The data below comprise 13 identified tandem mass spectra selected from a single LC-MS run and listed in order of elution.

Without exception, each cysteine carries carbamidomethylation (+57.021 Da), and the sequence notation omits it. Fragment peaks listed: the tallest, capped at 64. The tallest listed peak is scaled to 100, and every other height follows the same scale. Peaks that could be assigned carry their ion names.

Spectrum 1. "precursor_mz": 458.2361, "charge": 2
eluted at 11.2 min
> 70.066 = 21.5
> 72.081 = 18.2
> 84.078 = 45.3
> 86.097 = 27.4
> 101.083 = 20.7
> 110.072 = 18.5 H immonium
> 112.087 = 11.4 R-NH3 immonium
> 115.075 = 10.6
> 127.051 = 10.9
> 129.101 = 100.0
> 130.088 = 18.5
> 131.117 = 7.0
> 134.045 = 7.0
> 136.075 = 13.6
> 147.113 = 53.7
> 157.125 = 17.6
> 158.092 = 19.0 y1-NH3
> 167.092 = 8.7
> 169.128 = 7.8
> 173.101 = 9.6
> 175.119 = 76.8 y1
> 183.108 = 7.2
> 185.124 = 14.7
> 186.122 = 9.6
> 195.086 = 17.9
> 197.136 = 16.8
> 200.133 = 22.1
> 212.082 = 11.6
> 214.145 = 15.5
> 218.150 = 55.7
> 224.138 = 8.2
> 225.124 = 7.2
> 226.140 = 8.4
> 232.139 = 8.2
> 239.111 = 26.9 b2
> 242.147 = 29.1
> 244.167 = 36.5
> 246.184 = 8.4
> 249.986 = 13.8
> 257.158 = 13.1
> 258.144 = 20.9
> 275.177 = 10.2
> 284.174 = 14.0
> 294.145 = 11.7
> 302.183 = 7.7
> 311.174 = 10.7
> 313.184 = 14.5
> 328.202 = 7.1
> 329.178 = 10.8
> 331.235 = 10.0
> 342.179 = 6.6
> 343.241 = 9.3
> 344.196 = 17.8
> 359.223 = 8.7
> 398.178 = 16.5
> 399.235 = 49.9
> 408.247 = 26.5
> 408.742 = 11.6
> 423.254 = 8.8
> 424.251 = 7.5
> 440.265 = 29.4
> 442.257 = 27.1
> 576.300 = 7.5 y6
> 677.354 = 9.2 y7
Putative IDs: {"THTTAASAR": 0.90}
Intensity explained: 14%

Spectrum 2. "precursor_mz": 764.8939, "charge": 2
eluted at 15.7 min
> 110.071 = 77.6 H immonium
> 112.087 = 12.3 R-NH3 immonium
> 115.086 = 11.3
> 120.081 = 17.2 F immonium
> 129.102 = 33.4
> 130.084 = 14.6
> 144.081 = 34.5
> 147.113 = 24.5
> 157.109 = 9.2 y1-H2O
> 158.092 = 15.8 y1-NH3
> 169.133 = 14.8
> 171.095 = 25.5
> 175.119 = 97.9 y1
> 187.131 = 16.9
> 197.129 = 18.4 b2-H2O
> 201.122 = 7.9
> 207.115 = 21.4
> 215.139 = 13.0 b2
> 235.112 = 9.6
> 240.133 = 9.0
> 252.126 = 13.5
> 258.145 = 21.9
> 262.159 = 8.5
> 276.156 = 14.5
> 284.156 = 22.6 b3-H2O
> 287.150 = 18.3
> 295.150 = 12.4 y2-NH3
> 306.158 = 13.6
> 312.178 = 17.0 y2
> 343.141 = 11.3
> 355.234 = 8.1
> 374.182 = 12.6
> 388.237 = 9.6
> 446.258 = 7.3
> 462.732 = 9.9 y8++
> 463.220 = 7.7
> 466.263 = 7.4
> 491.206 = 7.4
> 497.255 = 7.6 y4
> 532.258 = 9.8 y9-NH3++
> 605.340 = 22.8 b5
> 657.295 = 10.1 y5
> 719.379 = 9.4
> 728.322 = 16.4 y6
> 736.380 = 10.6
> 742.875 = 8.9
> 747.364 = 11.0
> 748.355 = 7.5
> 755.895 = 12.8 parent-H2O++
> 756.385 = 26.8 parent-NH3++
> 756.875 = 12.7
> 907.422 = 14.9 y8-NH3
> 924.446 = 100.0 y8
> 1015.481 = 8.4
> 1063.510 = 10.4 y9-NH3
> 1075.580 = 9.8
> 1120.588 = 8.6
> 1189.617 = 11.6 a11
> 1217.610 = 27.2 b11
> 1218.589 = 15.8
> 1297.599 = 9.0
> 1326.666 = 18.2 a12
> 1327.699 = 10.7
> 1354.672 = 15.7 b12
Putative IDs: {"LTSFRPVACANHR": 0.99}
Intensity explained: 55%

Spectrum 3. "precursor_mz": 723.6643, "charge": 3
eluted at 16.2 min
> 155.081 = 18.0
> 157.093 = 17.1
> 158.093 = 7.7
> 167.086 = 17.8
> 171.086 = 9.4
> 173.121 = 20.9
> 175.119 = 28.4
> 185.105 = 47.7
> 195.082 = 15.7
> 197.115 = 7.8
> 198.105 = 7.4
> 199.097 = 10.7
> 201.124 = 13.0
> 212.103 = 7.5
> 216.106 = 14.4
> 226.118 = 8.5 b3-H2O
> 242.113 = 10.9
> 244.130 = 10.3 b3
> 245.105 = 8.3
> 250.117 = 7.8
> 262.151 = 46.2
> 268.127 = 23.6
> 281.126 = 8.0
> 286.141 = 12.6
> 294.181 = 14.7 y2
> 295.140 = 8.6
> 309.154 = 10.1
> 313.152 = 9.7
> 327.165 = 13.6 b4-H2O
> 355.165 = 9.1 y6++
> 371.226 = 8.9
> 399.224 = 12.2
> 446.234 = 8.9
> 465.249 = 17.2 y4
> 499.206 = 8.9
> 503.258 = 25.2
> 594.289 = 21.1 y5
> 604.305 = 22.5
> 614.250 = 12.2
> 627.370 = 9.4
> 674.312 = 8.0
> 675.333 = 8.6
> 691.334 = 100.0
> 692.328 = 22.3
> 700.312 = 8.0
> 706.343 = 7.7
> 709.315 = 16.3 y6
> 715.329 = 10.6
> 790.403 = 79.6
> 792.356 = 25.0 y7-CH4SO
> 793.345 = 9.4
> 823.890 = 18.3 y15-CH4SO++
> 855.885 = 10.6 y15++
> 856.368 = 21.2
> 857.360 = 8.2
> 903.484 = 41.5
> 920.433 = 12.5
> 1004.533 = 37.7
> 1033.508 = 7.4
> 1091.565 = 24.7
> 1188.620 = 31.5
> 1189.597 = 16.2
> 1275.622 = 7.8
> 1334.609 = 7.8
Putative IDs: {"AATTNPSQGEDLKM[Oxidation]DEGNFK": 0.90}
Intensity explained: 15%
Probably co-isolated: ATSPSTLVSTGPSSR, 2+, precursor 724.37. Ions: y1 175.119, y2 262.151, y4 446.234, y5 503.258, y6 604.305, y7 691.334, y8 790.403, y10 1004.533, y11 1091.565, y12 1188.620

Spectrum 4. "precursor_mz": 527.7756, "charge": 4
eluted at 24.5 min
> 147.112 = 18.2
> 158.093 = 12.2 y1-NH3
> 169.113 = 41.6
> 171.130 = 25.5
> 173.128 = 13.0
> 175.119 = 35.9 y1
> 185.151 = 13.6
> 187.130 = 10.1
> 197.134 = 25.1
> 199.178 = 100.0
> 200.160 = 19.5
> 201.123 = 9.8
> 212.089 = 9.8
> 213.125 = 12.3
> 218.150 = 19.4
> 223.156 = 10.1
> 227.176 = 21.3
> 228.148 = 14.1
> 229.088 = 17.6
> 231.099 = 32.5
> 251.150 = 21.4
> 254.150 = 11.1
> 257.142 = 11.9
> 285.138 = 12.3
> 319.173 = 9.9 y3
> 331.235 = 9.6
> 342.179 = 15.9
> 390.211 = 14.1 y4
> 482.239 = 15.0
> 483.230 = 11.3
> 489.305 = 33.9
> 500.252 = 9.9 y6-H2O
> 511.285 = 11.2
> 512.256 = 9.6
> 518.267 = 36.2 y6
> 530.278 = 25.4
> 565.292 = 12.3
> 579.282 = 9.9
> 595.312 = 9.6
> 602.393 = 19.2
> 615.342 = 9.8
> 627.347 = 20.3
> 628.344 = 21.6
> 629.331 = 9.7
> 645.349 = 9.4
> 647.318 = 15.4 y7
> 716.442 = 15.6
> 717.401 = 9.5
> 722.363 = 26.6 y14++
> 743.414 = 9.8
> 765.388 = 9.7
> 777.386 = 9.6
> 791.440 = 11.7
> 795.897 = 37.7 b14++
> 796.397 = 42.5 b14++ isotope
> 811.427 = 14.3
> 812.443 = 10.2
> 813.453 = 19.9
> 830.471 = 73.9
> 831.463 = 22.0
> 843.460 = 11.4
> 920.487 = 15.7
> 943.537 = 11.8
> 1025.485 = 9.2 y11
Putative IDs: {"APVLHFYVRPSGHEGAASGR": 0.90}
Intensity explained: 20%

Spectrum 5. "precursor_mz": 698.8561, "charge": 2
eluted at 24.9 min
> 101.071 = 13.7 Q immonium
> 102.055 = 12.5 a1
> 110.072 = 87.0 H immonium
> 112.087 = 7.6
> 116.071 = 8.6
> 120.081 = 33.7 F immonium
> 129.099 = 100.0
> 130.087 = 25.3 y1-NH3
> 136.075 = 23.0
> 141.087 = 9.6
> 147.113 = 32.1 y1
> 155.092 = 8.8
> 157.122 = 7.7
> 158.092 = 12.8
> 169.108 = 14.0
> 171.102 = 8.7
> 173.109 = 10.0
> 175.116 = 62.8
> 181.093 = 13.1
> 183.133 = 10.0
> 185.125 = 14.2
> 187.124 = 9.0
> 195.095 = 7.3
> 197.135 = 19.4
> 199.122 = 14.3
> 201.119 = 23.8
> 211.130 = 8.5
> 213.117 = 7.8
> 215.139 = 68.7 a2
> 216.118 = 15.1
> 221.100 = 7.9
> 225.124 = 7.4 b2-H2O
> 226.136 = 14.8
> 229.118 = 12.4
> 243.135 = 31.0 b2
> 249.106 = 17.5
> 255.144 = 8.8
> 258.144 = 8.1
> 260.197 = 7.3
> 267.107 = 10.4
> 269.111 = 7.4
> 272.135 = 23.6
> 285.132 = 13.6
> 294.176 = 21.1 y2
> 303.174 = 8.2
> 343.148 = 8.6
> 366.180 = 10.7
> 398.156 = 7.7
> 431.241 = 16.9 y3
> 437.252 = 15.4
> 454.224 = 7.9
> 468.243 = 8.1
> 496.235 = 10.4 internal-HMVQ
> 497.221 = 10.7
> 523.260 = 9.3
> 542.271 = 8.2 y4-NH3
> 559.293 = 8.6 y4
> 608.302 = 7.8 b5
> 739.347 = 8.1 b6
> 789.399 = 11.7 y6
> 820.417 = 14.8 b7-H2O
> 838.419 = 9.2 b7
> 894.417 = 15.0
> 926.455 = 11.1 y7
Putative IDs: {"EIVEHMVQHFK": 0.99}
Intensity explained: 40%

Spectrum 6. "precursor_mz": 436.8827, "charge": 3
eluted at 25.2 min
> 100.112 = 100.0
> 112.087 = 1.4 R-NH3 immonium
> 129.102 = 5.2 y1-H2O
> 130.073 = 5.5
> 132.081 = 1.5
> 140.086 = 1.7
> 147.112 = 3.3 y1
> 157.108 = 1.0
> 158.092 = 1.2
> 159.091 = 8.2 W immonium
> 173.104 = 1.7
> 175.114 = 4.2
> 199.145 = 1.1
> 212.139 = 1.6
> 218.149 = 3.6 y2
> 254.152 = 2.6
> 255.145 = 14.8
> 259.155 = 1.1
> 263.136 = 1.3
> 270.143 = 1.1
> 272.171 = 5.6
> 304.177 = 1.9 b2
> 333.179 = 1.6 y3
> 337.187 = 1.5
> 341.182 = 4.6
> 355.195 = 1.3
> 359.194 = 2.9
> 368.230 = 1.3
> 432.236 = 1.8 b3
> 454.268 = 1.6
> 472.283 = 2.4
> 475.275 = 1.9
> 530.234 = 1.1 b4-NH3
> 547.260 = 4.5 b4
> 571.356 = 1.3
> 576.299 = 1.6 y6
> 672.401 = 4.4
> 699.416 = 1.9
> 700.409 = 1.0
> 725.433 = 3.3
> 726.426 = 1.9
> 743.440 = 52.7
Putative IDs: {"RFQDWGSVDAK": 0.90}
Intensity explained: 13%

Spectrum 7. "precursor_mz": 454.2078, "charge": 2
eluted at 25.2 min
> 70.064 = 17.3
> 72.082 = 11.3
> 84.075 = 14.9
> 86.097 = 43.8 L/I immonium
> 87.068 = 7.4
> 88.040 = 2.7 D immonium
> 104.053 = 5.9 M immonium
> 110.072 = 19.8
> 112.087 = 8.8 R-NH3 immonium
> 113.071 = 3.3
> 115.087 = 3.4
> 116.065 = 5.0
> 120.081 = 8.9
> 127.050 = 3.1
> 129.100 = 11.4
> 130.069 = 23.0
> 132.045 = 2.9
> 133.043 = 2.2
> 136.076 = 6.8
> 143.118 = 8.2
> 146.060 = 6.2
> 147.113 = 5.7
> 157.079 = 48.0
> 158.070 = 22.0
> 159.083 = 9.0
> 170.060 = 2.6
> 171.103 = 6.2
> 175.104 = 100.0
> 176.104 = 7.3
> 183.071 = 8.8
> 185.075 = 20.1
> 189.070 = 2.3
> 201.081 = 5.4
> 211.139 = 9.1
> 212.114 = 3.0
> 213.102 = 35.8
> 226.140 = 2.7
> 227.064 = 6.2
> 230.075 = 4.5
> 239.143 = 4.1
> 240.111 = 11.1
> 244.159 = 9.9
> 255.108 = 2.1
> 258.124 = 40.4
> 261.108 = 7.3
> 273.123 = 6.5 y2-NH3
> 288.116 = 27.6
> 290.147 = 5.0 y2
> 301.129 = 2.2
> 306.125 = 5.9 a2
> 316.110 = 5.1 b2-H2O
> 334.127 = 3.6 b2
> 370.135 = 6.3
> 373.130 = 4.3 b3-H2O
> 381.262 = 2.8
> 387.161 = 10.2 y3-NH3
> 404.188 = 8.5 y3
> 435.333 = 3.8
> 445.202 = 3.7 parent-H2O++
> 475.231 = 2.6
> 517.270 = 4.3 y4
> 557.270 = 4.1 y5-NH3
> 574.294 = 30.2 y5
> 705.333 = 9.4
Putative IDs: {"WM[Oxidation]GLNDR": 0.98}
Intensity explained: 21%

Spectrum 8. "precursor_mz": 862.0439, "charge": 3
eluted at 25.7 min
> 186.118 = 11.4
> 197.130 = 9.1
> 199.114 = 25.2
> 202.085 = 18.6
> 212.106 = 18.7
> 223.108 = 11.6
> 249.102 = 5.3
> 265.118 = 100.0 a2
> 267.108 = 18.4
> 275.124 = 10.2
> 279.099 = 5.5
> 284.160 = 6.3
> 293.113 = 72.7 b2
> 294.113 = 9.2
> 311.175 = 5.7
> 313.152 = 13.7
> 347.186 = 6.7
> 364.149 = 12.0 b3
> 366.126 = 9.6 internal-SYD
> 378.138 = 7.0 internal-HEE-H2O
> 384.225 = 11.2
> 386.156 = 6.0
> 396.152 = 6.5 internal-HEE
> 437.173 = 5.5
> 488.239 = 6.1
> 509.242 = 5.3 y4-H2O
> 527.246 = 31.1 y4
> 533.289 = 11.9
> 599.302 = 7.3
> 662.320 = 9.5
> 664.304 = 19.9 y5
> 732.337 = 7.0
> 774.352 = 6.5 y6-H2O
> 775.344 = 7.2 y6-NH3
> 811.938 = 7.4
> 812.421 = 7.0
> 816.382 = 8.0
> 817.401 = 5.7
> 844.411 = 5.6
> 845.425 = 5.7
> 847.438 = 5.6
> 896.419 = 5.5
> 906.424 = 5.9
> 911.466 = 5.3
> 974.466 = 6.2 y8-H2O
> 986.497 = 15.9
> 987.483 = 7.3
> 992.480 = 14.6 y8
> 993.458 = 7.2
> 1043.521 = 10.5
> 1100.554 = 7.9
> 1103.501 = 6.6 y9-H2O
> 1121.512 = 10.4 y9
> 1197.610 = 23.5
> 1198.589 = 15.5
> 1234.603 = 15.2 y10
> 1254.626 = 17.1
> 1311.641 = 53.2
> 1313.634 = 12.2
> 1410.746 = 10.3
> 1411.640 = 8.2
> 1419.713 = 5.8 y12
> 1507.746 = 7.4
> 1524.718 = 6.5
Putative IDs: {"YEASYDM[Oxidation]SDSGKLESLQHHEEL": 0.90}
Intensity explained: 40%

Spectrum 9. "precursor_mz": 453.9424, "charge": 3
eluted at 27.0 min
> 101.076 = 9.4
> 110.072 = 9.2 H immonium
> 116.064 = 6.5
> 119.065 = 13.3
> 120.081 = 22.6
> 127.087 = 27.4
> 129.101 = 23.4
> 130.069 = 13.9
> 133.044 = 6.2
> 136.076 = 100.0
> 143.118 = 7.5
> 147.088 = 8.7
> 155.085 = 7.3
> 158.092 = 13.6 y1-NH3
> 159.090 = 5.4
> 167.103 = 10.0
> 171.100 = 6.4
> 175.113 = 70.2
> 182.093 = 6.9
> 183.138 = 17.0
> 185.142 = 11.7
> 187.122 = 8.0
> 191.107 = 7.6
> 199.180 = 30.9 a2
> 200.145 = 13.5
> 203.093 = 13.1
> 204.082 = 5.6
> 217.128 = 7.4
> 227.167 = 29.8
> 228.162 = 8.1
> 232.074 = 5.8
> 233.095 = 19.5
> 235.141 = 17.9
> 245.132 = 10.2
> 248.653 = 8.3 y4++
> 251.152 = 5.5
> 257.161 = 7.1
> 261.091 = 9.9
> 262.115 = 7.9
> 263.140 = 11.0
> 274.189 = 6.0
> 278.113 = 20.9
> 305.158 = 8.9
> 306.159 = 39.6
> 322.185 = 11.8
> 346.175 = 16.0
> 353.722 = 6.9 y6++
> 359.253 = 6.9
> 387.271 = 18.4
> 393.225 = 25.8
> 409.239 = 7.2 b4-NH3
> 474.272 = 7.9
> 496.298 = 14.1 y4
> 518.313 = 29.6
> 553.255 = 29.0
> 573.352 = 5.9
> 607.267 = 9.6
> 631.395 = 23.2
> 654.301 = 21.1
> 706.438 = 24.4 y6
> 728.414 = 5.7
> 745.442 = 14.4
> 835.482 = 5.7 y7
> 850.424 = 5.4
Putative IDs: {"LLQAVEPIHLAR": 0.90}
Intensity explained: 12%

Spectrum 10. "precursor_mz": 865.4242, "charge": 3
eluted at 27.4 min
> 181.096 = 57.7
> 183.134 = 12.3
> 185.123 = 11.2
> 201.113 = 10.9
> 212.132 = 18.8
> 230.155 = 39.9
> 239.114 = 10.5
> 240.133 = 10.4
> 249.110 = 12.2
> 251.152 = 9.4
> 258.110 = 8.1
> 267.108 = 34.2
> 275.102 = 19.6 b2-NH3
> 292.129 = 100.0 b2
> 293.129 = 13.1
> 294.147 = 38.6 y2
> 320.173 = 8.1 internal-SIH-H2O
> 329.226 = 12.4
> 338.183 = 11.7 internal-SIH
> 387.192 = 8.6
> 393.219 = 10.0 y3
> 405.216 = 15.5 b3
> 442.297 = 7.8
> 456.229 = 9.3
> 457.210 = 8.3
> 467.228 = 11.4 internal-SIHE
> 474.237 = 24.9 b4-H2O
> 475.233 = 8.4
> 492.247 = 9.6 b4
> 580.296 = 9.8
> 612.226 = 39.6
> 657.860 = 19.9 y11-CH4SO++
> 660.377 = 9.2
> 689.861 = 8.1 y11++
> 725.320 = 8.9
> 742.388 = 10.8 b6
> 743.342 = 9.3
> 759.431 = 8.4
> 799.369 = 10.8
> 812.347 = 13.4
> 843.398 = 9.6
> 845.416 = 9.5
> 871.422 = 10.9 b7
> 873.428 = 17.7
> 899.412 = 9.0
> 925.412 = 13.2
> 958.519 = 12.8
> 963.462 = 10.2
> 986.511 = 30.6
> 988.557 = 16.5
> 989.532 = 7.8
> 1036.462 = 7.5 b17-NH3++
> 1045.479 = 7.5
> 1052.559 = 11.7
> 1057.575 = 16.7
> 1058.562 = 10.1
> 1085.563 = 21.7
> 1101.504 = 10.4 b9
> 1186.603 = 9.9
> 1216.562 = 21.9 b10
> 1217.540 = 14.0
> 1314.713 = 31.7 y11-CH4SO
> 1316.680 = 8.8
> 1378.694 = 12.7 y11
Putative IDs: {"YQLSIHETEDPNDNRYLLVM[Oxidation]K": 0.90}
Intensity explained: 37%

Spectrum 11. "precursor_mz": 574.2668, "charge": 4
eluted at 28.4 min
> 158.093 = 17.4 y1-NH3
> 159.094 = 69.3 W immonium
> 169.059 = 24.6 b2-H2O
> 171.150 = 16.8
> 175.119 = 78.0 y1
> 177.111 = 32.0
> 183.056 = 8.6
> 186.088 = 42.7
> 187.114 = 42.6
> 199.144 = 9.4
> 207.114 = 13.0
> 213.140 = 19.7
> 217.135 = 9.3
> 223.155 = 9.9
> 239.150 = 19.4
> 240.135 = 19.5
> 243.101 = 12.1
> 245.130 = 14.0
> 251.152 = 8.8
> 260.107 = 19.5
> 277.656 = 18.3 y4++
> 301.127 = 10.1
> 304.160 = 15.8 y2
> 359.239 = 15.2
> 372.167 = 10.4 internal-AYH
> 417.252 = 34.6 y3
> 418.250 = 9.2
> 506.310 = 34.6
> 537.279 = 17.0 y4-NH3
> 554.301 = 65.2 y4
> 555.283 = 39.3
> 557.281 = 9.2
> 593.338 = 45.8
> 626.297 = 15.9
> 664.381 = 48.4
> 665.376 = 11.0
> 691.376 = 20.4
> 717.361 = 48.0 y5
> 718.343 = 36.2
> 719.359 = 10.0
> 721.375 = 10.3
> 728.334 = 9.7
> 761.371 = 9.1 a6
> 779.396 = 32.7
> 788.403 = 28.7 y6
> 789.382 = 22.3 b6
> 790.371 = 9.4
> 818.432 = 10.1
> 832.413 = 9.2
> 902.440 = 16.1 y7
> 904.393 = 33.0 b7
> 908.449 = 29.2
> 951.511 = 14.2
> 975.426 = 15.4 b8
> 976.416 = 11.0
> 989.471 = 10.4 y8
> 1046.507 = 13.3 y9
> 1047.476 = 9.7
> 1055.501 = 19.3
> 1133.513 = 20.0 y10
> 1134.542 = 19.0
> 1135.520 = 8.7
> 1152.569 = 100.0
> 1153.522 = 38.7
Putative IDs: {"GEYPRWDAWSGSNAYHIER": 0.99}
Intensity explained: 38%

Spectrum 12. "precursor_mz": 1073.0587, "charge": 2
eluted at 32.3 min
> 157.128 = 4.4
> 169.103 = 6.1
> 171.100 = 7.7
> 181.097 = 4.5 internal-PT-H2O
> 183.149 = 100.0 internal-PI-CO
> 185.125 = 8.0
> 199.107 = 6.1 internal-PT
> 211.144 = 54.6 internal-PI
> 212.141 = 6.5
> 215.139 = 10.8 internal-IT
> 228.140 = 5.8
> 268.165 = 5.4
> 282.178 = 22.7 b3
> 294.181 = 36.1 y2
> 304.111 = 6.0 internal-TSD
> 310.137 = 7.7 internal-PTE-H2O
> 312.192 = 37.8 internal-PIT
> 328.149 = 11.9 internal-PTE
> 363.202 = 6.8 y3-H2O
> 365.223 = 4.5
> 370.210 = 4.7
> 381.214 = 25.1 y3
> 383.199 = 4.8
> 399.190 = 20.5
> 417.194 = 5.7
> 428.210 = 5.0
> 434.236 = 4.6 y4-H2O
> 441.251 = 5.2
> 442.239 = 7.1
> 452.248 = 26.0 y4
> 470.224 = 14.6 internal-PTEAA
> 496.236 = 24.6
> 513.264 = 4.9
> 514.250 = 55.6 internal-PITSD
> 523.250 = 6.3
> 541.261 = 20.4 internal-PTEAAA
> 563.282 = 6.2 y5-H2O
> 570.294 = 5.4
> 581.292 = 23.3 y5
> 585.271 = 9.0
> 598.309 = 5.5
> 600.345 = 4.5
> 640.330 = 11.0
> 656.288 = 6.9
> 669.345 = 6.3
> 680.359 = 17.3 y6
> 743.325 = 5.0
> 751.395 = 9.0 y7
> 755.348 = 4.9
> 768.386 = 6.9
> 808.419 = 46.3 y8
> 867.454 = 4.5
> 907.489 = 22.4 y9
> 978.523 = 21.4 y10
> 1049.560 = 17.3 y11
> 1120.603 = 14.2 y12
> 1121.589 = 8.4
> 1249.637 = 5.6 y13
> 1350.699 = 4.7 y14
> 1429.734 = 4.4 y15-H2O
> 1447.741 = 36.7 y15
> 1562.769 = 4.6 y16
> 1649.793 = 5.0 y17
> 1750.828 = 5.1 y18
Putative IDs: {"LAPITSDPTEAAAVGAVEASFK": 0.99}
Intensity explained: 76%

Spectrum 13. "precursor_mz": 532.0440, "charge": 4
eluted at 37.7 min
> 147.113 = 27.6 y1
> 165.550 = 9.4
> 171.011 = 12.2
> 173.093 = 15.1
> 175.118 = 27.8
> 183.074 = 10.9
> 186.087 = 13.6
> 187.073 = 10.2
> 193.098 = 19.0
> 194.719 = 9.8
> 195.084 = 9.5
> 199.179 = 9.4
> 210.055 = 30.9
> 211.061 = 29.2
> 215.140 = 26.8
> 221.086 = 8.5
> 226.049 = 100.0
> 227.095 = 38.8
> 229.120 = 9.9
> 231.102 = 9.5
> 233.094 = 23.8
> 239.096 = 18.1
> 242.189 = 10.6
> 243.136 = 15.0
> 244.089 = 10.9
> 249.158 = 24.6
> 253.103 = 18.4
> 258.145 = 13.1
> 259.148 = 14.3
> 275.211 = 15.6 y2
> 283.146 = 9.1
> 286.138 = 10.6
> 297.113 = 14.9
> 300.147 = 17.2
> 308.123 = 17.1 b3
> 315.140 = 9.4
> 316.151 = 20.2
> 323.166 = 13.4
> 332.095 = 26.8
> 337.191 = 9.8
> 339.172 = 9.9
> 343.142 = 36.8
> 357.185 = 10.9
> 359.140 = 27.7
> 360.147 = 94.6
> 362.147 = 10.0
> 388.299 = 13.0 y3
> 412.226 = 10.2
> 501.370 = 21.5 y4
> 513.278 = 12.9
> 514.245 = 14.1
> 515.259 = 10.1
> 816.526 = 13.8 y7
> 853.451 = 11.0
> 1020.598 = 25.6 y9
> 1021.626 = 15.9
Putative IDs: {"SGYIEANELKGFLSDLLKK": 0.90}
Intensity explained: 12%

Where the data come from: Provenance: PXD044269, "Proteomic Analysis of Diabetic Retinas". The origin of the sample is Mus musculus. Sample details: strain: C57BL/6J; material: retina; extract: global proteome (no glycan enrichment). Digestion: trypsin. Instrument | LTQ Orbitrap Velos.